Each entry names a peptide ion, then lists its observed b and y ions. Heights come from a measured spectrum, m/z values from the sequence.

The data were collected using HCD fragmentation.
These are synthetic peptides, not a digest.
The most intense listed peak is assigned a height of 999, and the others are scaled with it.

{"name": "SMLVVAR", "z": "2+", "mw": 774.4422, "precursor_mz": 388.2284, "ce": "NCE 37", "ions": [
  {"productMz": 175.119, "rel": 738, "label": "y1"},
  {"productMz": 219.080, "rel": 409, "label": "b2"},
  {"productMz": 246.156, "rel": 162, "label": "y2"},
  {"productMz": 332.164, "rel": 34, "label": "b3"},
  {"productMz": 345.224, "rel": 545, "label": "y3"},
  {"productMz": 444.293, "rel": 830, "label": "y4"},
  {"productMz": 557.377, "rel": 999, "label": "y5"},
  {"productMz": 688.417, "rel": 23, "label": "y6"}
]}

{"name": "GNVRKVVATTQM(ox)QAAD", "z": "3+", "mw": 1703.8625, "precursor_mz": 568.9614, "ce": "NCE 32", "ions": [
  {"productMz": 134.045, "rel": 501, "label": "y1"},
  {"productMz": 172.072, "rel": 49, "label": "b2"},
  {"productMz": 205.082, "rel": 597, "label": "y2"},
  {"productMz": 412.759, "rel": 54, "label": "b8++"},
  {"productMz": 427.241, "rel": 52, "label": "b4"},
  {"productMz": 513.806, "rel": 149, "label": "b10++"},
  {"productMz": 577.836, "rel": 999, "label": "b11++"},
  {"productMz": 651.353, "rel": 609, "label": "b12++"},
  {"productMz": 654.405, "rel": 129, "label": "b6"},
  {"productMz": 715.383, "rel": 752, "label": "b13++"},
  {"productMz": 750.901, "rel": 286, "label": "b14++"},
  {"productMz": 753.473, "rel": 112, "label": "b7"},
  {"productMz": 824.510, "rel": 80, "label": "b8"},
  {"productMz": 925.558, "rel": 67, "label": "b9"}
]}

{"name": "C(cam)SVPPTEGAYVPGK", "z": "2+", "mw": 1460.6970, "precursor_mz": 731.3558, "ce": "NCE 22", "ions": [
  {"productMz": 147.113, "rel": 5, "label": "y1"},
  {"productMz": 204.134, "rel": 6, "label": "y2"},
  {"productMz": 248.070, "rel": 70, "label": "b2"},
  {"productMz": 301.187, "rel": 255, "label": "y3"},
  {"productMz": 347.138, "rel": 249, "label": "b3"},
  {"productMz": 400.255, "rel": 21, "label": "y4"},
  {"productMz": 444.191, "rel": 12, "label": "b4"},
  {"productMz": 509.764, "rel": 5, "label": "y10++"},
  {"productMz": 558.290, "rel": 999, "label": "y11++"},
  {"productMz": 607.824, "rel": 75, "label": "y12++"},
  {"productMz": 691.377, "rel": 22, "label": "y7"},
  {"productMz": 771.334, "rel": 8, "label": "b7"},
  {"productMz": 899.393, "rel": 5, "label": "b9"},
  {"productMz": 1018.520, "rel": 69, "label": "y10"},
  {"productMz": 1062.456, "rel": 19, "label": "b10"},
  {"productMz": 1115.573, "rel": 810, "label": "y11"},
  {"productMz": 1161.525, "rel": 174, "label": "b11"},
  {"productMz": 1214.642, "rel": 27, "label": "y12"}
]}

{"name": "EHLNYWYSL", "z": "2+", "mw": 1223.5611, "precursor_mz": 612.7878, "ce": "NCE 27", "ions": [
  {"productMz": 110.071, "rel": 18, "label": "imm. H"},
  {"productMz": 132.102, "rel": 318, "label": "y1"},
  {"productMz": 219.134, "rel": 999, "label": "y2"},
  {"productMz": 267.109, "rel": 104, "label": "b2"},
  {"productMz": 380.193, "rel": 94, "label": "b3"},
  {"productMz": 382.197, "rel": 110, "label": "y3"},
  {"productMz": 422.193, "rel": 138, "label": "b6++"},
  {"productMz": 494.236, "rel": 133, "label": "b4"},
  {"productMz": 503.725, "rel": 22, "label": "b7++"},
  {"productMz": 547.241, "rel": 46, "label": "b8++"},
  {"productMz": 657.299, "rel": 446, "label": "b5"},
  {"productMz": 843.378, "rel": 794, "label": "b6"},
  {"productMz": 1006.442, "rel": 539, "label": "b7"},
  {"productMz": 1093.474, "rel": 104, "label": "b8"}
]}

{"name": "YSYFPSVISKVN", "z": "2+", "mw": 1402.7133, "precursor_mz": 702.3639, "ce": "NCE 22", "ions": [
  {"productMz": 133.061, "rel": 30, "label": "y1"},
  {"productMz": 232.129, "rel": 23, "label": "y2"},
  {"productMz": 251.103, "rel": 106, "label": "b2"},
  {"productMz": 360.224, "rel": 29, "label": "y3"},
  {"productMz": 414.166, "rel": 256, "label": "b3"},
  {"productMz": 422.250, "rel": 109, "label": "y8++"},
  {"productMz": 447.256, "rel": 81, "label": "y4"},
  {"productMz": 495.785, "rel": 62, "label": "y9++"},
  {"productMz": 560.340, "rel": 80, "label": "y5"},
  {"productMz": 561.234, "rel": 239, "label": "b4"},
  {"productMz": 577.316, "rel": 55, "label": "y10++"},
  {"productMz": 586.803, "rel": 51, "label": "b10++"},
  {"productMz": 620.832, "rel": 6, "label": "y11++"},
  {"productMz": 636.337, "rel": 149, "label": "b11++"},
  {"productMz": 658.287, "rel": 25, "label": "b5"},
  {"productMz": 659.409, "rel": 19, "label": "y6"},
  {"productMz": 745.319, "rel": 8, "label": "b6"},
  {"productMz": 746.441, "rel": 43, "label": "y7"},
  {"productMz": 843.493, "rel": 999, "label": "y8"},
  {"productMz": 957.472, "rel": 55, "label": "b8"},
  {"productMz": 990.562, "rel": 211, "label": "y9"},
  {"productMz": 1044.504, "rel": 23, "label": "b9"},
  {"productMz": 1153.625, "rel": 88, "label": "y10"},
  {"productMz": 1172.599, "rel": 52, "label": "b10"},
  {"productMz": 1240.657, "rel": 35, "label": "y11"},
  {"productMz": 1271.667, "rel": 29, "label": "b11"}
]}

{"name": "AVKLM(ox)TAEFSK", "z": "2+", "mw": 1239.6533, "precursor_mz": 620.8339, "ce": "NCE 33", "ions": [
  {"productMz": 147.113, "rel": 261, "label": "y1"},
  {"productMz": 171.113, "rel": 171, "label": "b2"},
  {"productMz": 234.145, "rel": 387, "label": "y2"},
  {"productMz": 299.208, "rel": 86, "label": "b3"},
  {"productMz": 330.691, "rel": 3, "label": "b6++"},
  {"productMz": 366.210, "rel": 7, "label": "b7++"},
  {"productMz": 381.213, "rel": 319, "label": "y3"},
  {"productMz": 412.292, "rel": 289, "label": "b4"},
  {"productMz": 430.731, "rel": 11, "label": "b8++"},
  {"productMz": 471.734, "rel": 13, "label": "y8++"},
  {"productMz": 510.256, "rel": 116, "label": "y4"},
  {"productMz": 535.781, "rel": 999, "label": "y9++"},
  {"productMz": 559.327, "rel": 50, "label": "b5"},
  {"productMz": 581.293, "rel": 127, "label": "y5"},
  {"productMz": 585.315, "rel": 139, "label": "y10++"},
  {"productMz": 660.375, "rel": 20, "label": "b6"},
  {"productMz": 682.341, "rel": 248, "label": "y6"},
  {"productMz": 731.412, "rel": 23, "label": "b7"},
  {"productMz": 829.376, "rel": 299, "label": "y7"},
  {"productMz": 860.455, "rel": 98, "label": "b8"},
  {"productMz": 942.460, "rel": 370, "label": "y8"},
  {"productMz": 1070.555, "rel": 165, "label": "y9"},
  {"productMz": 1094.555, "rel": 13, "label": "b10"}
]}

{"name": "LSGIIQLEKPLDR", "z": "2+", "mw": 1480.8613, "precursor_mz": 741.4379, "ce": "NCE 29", "ions": [
  {"productMz": 175.119, "rel": 420, "label": "y1"},
  {"productMz": 201.123, "rel": 102, "label": "b2"},
  {"productMz": 258.145, "rel": 519, "label": "b3"},
  {"productMz": 290.146, "rel": 47, "label": "y2"},
  {"productMz": 371.229, "rel": 872, "label": "b4"},
  {"productMz": 403.230, "rel": 19, "label": "y3"},
  {"productMz": 435.756, "rel": 27, "label": "y7++"},
  {"productMz": 484.313, "rel": 199, "label": "b5"},
  {"productMz": 499.785, "rel": 225, "label": "y8++"},
  {"productMz": 500.283, "rel": 953, "label": "y4"},
  {"productMz": 556.327, "rel": 725, "label": "y9++"},
  {"productMz": 612.372, "rel": 244, "label": "b6"},
  {"productMz": 612.869, "rel": 143, "label": "y10++"},
  {"productMz": 628.378, "rel": 575, "label": "y5"},
  {"productMz": 641.380, "rel": 558, "label": "y11++"},
  {"productMz": 654.382, "rel": 18, "label": "b12++"},
  {"productMz": 684.896, "rel": 579, "label": "y12++"},
  {"productMz": 725.456, "rel": 125, "label": "b7"},
  {"productMz": 757.420, "rel": 772, "label": "y6"},
  {"productMz": 854.498, "rel": 81, "label": "b8"},
  {"productMz": 870.504, "rel": 770, "label": "y7"},
  {"productMz": 982.593, "rel": 59, "label": "b9"},
  {"productMz": 998.563, "rel": 999, "label": "y8"},
  {"productMz": 1111.647, "rel": 757, "label": "y9"},
  {"productMz": 1192.730, "rel": 12, "label": "b11"},
  {"productMz": 1224.731, "rel": 22, "label": "y10"},
  {"productMz": 1281.753, "rel": 77, "label": "y11"},
  {"productMz": 1307.757, "rel": 90, "label": "b12"},
  {"productMz": 1368.785, "rel": 27, "label": "y12"}
]}